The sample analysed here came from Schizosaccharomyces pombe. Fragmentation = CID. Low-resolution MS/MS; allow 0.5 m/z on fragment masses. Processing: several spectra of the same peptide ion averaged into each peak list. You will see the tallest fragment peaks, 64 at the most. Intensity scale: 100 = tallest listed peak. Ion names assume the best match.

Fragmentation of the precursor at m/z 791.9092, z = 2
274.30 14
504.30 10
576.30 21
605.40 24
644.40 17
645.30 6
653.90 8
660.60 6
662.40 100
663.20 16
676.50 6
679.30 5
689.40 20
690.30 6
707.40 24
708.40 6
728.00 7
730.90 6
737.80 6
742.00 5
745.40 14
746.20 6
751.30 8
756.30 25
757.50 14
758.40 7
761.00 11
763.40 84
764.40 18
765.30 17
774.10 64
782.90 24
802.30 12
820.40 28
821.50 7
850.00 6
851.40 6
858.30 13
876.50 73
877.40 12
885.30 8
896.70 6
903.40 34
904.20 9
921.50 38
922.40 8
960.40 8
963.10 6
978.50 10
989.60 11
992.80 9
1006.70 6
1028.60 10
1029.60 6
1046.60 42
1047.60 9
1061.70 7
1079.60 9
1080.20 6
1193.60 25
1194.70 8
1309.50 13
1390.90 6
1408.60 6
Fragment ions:
y2 +VR	274.30
y4 +DD	504.30
y5 +T	605.40
y6 +G	662.40
y7 +T	763.40
y8 +L	876.50
y9 +L	989.60
y10 +G	1046.60
y11 +F	1193.60
y12^2+ +L	653.90
b6	707.40
b7 +L	820.40
b8 +T	921.50
b9 +G	978.50
b10 +T	1079.60
b12 +DD	1309.50
b13 +V	1408.60
y6-H2O	644.40
y7-H2O	745.40
y10-H2O	1028.60
b5-H2O	576.30
b6-H2O	689.40
b8-H2O	903.40
b9-H2O	960.40
b10-H2O	1061.70
b13-H2O	1390.90
a6	679.30
precursor-H2O^2+	782.90
b6-H2O isotope	690.30
b6 isotope	708.40
y7 isotope	764.40
b7 isotope	821.50
y8 isotope	877.40
b8 isotope	922.40
y10 isotope	1047.60
Assignment: EFLFGLLTGTDDVR (firm)
Molecular formula: C72H111N17O23
Theoretical neutral mass: 1581.8039 Da
Cleavages seen: 11 of 13
Source protein: Pre-mRNA-splicing factor cwf10 (cwf10, O94316)